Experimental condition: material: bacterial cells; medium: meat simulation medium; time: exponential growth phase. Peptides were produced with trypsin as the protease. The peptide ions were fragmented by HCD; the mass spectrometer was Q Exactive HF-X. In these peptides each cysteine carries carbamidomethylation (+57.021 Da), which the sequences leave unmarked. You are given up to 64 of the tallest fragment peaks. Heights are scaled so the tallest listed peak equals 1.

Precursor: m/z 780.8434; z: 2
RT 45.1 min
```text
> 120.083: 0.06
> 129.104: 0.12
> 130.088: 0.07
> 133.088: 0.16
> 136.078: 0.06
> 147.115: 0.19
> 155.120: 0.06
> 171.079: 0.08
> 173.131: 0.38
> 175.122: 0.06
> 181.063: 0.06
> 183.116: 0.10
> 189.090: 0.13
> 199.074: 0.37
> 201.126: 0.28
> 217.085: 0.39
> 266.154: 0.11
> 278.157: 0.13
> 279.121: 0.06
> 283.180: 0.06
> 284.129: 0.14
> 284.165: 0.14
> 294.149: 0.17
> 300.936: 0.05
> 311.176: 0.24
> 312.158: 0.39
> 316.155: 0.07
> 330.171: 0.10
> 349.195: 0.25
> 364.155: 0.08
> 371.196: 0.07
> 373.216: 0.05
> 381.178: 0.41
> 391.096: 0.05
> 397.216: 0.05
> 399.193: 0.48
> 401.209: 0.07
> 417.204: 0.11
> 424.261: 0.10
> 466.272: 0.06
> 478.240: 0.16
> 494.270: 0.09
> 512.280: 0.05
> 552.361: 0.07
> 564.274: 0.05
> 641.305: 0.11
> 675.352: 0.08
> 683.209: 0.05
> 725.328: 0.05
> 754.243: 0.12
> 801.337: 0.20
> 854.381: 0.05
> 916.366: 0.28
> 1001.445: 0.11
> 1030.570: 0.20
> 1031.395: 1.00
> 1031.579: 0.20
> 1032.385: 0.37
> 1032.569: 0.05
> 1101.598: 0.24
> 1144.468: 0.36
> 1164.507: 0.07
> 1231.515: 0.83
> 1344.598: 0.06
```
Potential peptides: {"ESISIDDCYEAMK": 0.99}
Chemical formula: C64H101N15O26S2 | Cleavages seen: 11 of 12 | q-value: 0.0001 | Protein: Octanoyl-[GcvH]:protein N-octanoyltransferase (lipL, A0A1D2LSS1)
Assigned peaks:
```text
> 120.083: 0.06 <n/a>
> 129.104: 0.12 <y1-18>
> 130.088: 0.07 <y1-17>
> 133.088: 0.16 <n/a>
> 136.078: 0.06 <Imm-Y>
> 147.115: 0.19 <y1>
> 155.120: 0.06 <n/a>
> 171.079: 0.08 <n/a>
> 173.131: 0.38 <SI-28 internal>
> 175.122: 0.06 <n/a>
> 181.063: 0.06 <n/a>
> 183.116: 0.10 <SI-18 internal>
> 189.090: 0.13 <a2>
> 199.074: 0.37 <b2-18>
> 201.126: 0.28 <SI internal>
> 217.085: 0.39 <b2>
> 266.154: 0.11 <n/a>
> 278.157: 0.13 <y2>
> 279.121: 0.06 <n/a>
> 283.180: 0.06 <n/a>
> 284.129: 0.14 <n/a>
> 284.165: 0.14 <n/a>
> 294.149: 0.17 <n/a>
> 300.936: 0.05 <n/a>
> 311.176: 0.24 <n/a>
> 312.158: 0.39 <b3-18>
> 316.155: 0.07 <SID internal>
> 330.171: 0.10 <b3>
> 349.195: 0.25 <y3>
> 364.155: 0.08 <YEA internal>
> 371.196: 0.07 <n/a>
> 373.216: 0.05 <n/a>
> 381.178: 0.41 <n/a>
> 391.096: 0.05 <DDC internal>
> 397.216: 0.05 <n/a>
> 399.193: 0.48 <b4-18>
> 401.209: 0.07 <n/a>
> 417.204: 0.11 <b4>
> 424.261: 0.10 <n/a>
> 466.272: 0.06 <n/a>
> 478.240: 0.16 <y4>
> 494.270: 0.09 <n/a>
> 512.280: 0.05 <b5-18>
> 552.361: 0.07 <n/a>
> 564.274: 0.05 <n/a>
> 641.305: 0.11 <y5>
> 675.352: 0.08 <n/a>
> 683.209: 0.05 <n/a>
> 725.328: 0.05 <n/a>
> 754.243: 0.12 <n/a>
> 801.337: 0.20 <y6>
> 854.381: 0.05 <n/a>
> 916.366: 0.28 <y7>
> 1001.445: 0.11 <n/a>
> 1030.570: 0.20 <n/a>
> 1031.395: 1.00 <y8>
> 1031.579: 0.20 <n/a>
> 1032.385: 0.37 <n/a>
> 1032.569: 0.05 <n/a>
> 1101.598: 0.24 <n/a>
> 1144.468: 0.36 <n/a>
> 1164.507: 0.07 <n/a>
> 1231.515: 0.83 <y10>
> 1344.598: 0.06 <y11>
```